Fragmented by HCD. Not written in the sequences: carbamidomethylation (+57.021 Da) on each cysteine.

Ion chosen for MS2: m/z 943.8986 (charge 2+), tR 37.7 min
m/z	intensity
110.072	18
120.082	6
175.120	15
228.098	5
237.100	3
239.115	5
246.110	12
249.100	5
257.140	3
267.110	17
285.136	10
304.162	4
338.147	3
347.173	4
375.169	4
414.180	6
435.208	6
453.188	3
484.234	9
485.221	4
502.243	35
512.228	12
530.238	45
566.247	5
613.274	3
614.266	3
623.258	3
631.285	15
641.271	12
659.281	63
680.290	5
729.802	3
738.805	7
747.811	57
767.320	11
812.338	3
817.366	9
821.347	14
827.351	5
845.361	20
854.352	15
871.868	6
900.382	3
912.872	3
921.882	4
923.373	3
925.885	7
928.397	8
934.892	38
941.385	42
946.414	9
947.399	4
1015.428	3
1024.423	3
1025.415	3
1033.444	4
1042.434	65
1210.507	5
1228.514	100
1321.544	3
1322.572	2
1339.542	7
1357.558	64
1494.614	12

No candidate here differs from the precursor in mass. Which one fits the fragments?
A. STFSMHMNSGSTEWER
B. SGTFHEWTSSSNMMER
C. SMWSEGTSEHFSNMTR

SGTFHEWTSSSNMMER, listed as B.

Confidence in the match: high, 99%
Peaks accounted for: 110.072 imm(H) | 120.082 imm(F) | 175.120 y_1 | 228.098 b_3-H2O | 239.115 internal HE-CO | 246.110 b_3 | 249.100 internal HE-H2O | 257.140 internal FH-CO | 267.110 internal HE | 285.136 internal FH | 304.162 y_2 | 375.169 b_4-H2O | 414.180 internal FHE | 435.208 y_3 | 453.188 internal HEW | 502.243 a_5 | 512.228 b_5-H2O | 530.238 b_5 | 566.247 y_4 | 631.285 a_6 | 641.271 b_6-H2O | 659.281 b_6 | 680.290 y_5 | 738.805 y_12-H2O²⁺ | 747.811 y_12²⁺ | 767.320 y_6 | 812.338 y_13-H2O²⁺ | 817.366 a_7 | 821.347 y_13²⁺ | 827.351 b_7-H2O | 845.361 b_7 | 854.352 y_7 | 871.868 y_14²⁺ | 900.382 y_15²⁺ | 923.373 y_8-H2O | 928.397 b_8-H2O | 934.892 p-H2O²⁺ | 941.385 y_8 | 946.414 b_8 | 1015.428 b_9-H2O | 1024.423 y_9-H2O | 1025.415 y_9-NH3 | 1033.444 b_9 | 1042.434 y_9 | 1210.507 y_10-H2O | 1228.514 y_10 | 1321.544 b_12 | 1339.542 y_11-H2O | 1357.558 y_11 | 1494.614 y_12